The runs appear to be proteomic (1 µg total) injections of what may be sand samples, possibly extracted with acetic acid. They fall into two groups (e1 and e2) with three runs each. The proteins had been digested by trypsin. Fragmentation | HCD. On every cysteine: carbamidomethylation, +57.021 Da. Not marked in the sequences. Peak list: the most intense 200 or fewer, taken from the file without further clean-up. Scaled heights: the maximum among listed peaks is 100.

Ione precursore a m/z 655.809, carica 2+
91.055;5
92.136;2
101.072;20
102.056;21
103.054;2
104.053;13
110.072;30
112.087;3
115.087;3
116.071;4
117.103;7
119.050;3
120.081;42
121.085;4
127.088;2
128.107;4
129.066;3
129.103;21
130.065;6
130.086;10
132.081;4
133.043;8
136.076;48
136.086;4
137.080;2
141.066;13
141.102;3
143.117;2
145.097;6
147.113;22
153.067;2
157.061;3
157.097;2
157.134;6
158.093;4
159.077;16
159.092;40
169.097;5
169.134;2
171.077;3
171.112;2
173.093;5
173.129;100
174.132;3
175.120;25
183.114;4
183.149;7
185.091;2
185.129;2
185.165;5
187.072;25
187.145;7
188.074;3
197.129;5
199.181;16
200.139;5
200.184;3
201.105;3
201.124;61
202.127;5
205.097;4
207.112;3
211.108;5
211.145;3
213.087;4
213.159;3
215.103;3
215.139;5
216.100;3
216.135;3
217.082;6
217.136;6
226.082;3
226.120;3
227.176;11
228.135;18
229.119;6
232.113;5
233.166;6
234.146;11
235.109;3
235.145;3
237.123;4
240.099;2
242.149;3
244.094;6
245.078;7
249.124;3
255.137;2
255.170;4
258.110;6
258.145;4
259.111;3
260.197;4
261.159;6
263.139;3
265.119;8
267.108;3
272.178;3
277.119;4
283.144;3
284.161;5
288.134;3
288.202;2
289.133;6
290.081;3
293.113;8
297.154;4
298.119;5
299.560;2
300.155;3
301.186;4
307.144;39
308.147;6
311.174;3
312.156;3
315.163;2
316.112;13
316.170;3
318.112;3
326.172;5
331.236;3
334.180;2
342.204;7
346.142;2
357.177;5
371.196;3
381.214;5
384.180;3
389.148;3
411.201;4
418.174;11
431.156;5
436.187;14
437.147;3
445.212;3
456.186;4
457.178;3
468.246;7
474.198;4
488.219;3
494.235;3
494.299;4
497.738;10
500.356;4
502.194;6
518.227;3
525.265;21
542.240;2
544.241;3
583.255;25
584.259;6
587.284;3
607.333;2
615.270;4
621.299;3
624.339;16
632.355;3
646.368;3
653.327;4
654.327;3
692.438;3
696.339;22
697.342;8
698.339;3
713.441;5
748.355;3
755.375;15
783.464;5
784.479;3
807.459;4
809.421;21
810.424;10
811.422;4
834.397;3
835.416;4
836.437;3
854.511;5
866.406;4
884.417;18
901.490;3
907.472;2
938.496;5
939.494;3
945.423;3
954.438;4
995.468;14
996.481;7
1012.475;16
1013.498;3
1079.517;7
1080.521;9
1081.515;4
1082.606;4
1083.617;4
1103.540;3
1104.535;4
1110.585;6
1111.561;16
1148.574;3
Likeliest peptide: ADEWLLFECK (confident)
Calculated mass: 1309.6013 Da | Matched intensity: 28% | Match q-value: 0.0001 | Observed mass: 1309.603 Da | Residues the ladder does not order: A1-D2
Fragment matches: 147.11 = y1 | 307.14 = y2 | 436.19 = y3 | 583.26 = y4 | 696.34 = y5 | 809.42 = y6 | 187.07 = b2 | 316.11 = b3 | 502.19 = b4 | 129.10 = y1-H2O | 130.09 = y1-NH3 | 289.13 = y2-H2O | 418.17 = y3-H2O | 159.08 = a2 | 474.20 = a4 | 431.16 = int. DEW | 437.15 = int. FEC | 544.24 = int. DEWL | 102.06 = immonium E | 120.08 = immonium F | 133.04 = immonium C(cam) | 159.09 = immonium W | 121.09 = immonium F isotope | 188.07 = b2 isotope | 308.15 = y2 isotope | 584.26 = y4 isotope | 697.34 = y5 isotope | 698.34 = y5 2nd isotope | 810.42 = y6 isotope | 811.42 = y6 2nd isotope